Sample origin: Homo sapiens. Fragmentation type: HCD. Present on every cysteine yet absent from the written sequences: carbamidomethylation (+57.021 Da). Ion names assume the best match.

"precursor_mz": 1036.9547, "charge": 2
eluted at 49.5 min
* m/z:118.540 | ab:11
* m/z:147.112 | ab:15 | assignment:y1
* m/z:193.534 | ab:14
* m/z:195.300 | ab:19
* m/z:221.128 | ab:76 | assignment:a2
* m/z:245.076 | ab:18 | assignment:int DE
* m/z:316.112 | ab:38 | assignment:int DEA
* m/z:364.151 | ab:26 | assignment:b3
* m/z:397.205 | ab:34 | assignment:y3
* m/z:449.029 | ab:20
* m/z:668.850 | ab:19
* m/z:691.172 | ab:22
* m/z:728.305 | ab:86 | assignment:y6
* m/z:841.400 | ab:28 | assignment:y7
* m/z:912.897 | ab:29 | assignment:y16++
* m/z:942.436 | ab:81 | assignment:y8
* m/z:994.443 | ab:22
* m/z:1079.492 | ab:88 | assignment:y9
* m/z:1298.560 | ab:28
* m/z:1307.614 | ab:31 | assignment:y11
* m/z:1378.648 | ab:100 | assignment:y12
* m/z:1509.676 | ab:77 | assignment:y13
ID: TFDEAMADLHTLSEDSYK
Chance of being right: 0.99
Modifications: none; Calculated mass: 2071.9045 Da; Error: -4.6 ppm; Bonds covered: 11 of 17; Source protein: 14-3-3 protein sigma (SFN, P31947); Location: 197-214; Organism: Homo sapiens; Residues whose order the peaks leave open: T1-F2, E4-A5, D8-L9, S13-D15, S16-Y17